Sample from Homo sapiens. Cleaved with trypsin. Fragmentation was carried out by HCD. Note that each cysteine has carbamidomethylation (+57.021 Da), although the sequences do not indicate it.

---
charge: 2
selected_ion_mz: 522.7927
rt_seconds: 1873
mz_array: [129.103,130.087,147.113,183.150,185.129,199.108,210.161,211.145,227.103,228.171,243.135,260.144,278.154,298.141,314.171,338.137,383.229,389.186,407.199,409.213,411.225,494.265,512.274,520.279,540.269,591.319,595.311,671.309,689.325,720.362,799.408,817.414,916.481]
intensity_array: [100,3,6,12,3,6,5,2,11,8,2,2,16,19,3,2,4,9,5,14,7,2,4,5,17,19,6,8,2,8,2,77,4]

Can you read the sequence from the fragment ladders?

Given a precursor m/z of 522.7927 and a charge of 2+, the neutral mass equals 1043.571 Da.

The y series goes from the C-terminus, and its starting value is water plus a proton (19.018):
y1 147.113: +128.095 = K
y2 278.154: +131.041 = M
y3 407.199: +129.045 = E
y4 520.279: +113.080 = L/I
y5 591.319: +71.040 = A
y6 720.362: +129.043 = E
y7 817.414: +97.052 = P
y8 916.481: +99.067 = V
MH+ - last y ion: 128.10 = K

The match is the peptide KVPEALEMK. Its calculated mass is 1043.569 Da. The ladders do not distinguish L from I.

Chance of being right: 0.99
Peak annotations: y1-H2O+ (129.103), y1-NH3+ (130.087), y1+ (147.113), internal AL (185.129), internal PE-CO (199.108), b2-H2O+ (210.161), b2-NH3+ (211.145), internal PE (227.103), b2+ (228.171), internal LE (243.135), y2-H2O+ (260.144), y2+ (278.154), internal PEA (298.141), internal EAL (314.171), y3-H2O+ (389.186), y3+ (407.199), y7++ (409.213), internal PEAL (411.225), y4+ (520.279), internal PEALE (540.269), y5+ (591.319), internal PEALEM (671.309), y6+ (720.362), y7-H2O+ (799.408), y7+ (817.414), y8+ (916.481)